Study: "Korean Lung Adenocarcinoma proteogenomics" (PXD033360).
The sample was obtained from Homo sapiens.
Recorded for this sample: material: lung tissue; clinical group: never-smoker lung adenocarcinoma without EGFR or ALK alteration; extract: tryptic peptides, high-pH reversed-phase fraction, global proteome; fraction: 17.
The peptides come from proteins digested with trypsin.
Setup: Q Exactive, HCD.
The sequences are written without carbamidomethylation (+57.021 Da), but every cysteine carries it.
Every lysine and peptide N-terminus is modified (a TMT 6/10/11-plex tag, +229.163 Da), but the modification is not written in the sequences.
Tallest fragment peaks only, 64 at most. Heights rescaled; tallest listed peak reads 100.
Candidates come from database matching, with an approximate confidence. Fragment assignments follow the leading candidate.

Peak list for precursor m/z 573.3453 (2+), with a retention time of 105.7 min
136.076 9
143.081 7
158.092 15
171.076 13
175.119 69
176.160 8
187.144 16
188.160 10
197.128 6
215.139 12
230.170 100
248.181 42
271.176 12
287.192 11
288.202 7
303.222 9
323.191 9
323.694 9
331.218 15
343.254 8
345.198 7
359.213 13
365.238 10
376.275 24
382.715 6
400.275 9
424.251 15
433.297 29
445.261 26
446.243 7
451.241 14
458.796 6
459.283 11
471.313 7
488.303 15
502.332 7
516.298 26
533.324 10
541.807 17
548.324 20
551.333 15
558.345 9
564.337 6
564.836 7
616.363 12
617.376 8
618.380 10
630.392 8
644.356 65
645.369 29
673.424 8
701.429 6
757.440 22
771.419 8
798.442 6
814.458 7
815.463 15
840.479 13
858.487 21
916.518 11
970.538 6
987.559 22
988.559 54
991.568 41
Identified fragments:
  230.17 cleaved tag
  175.12 y1
  644.36 b4
  445.26 b2
  516.30 b3
  757.44 b5
  858.49 b6
  158.09 y1-NH3
  488.30 a3
  331.22 b1
  840.48 b6-H2O
  271.18 y2-NH3
  616.36 a4
  303.22 a1
  630.39 y5
  502.33 y4
  288.20 y2
  564.84 prec-NH3++
  798.44 y7-NH3
  564.34 prec-H2O++
  701.43 y6
Proposed peptides:
* TNAQLTIR - very strong, 99%
Modified residues: only the fixed ones
Formula: C46[13C]4H89N14[15N]O15
Calculated mass: 1144.6767 Da
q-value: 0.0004
Protein match: UV radiation resistance-associated gene protein (UVRAG, Q9P2Y5)
Species: Homo sapiens
Precursor neutral mass: 1144.676 Da
Order not fixed by the main ion series: none